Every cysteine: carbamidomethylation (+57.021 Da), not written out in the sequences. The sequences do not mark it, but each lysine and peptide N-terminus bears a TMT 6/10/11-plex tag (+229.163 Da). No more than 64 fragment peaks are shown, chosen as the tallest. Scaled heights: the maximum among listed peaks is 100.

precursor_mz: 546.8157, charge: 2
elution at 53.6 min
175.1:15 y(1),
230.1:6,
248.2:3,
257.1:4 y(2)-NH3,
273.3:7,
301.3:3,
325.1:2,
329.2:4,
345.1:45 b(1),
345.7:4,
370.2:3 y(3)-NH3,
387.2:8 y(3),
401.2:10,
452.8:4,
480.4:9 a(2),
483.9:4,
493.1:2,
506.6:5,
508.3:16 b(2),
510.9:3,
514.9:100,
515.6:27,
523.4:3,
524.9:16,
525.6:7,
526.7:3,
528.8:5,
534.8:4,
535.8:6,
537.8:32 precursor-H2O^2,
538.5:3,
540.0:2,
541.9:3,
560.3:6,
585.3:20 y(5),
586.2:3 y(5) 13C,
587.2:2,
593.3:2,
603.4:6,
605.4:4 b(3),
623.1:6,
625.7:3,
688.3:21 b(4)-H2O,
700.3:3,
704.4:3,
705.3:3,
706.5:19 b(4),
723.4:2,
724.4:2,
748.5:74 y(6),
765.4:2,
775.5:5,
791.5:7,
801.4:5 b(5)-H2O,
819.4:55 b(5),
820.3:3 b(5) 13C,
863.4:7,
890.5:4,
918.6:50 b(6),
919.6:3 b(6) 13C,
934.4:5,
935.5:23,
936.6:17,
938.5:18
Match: DYPTLVR
Confidence: high, 99%
Other candidates: nothing close
Molecular formula: C47[13C]4H82N11[15N]O14 | Precursor mass error: -0.9 ppm | Share of listed intensity explained: 51% | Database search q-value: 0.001 | Protein's organism: Homo sapiens | Measured neutral mass: 1091.617 Da

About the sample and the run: Taxonomy: Homo sapiens. Conditions of this sample: fraction: 18. Digestion: trypsin. Instrument: Orbitrap Fusion Lumos; fragmentation: CID. Fragment tolerance: 0.5 m/z.